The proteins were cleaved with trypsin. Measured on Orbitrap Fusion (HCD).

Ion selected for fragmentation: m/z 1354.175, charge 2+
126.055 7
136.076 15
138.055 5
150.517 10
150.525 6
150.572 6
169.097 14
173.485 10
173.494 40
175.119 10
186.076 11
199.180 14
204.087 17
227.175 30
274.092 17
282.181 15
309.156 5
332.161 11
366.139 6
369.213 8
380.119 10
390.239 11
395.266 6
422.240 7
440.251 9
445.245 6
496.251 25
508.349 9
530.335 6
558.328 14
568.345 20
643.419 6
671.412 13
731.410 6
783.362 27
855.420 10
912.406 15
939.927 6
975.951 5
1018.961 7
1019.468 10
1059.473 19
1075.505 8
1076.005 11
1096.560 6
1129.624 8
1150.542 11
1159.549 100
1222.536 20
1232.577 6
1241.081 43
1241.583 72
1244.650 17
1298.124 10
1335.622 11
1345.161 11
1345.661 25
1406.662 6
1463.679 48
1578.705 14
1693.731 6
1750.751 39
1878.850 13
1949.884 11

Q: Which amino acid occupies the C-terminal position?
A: Arginine, written R.

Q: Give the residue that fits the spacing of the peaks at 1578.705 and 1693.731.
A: A gap of 115.026 fits aspartate (D), residue mass 115.027.

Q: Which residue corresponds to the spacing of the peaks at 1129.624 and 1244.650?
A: Spacing 115.026 -> aspartate (D), residue mass 115.027.

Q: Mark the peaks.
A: 136.076 imm. Y, 169.097 int PA, 175.119 y1, 199.180 a2, 227.175 b2, 282.181 int PAL, 332.161 int YPA, 369.213 int PALS, 390.239 b3, 440.251 int PALSA, 445.245 int LYPA, 496.251 y4, 530.335 a5, 558.328 b5, 568.345 int PALSAK, 643.419 a6, 671.412 b6, 783.362 y7, 912.406 y8, 939.927 y17^2+, 1018.961 y19^2+, 1019.468 y19^2+ isotope, 1059.473 y9, 1075.505 y20^2+, 1076.005 y20^2+ isotope, 1129.624 b11, 1150.542 y22-H2O^2+, 1159.549 y22^2+, 1222.536 y10, 1232.577 y23-NH3^2+, 1241.081 y23^2+, 1241.583 y23^2+ isotope, 1244.650 b12, 1335.622 y11, 1345.161 precursor-H2O^2+, 1345.661 precursor-NH3^2+, 1406.662 y12, 1463.679 y13, 1578.705 y14, 1693.731 y15, 1750.751 y16, 1878.850 y17, 1949.884 y18

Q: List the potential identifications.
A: ILYPALSAKGDDGALYFEGTEGTYR (99%)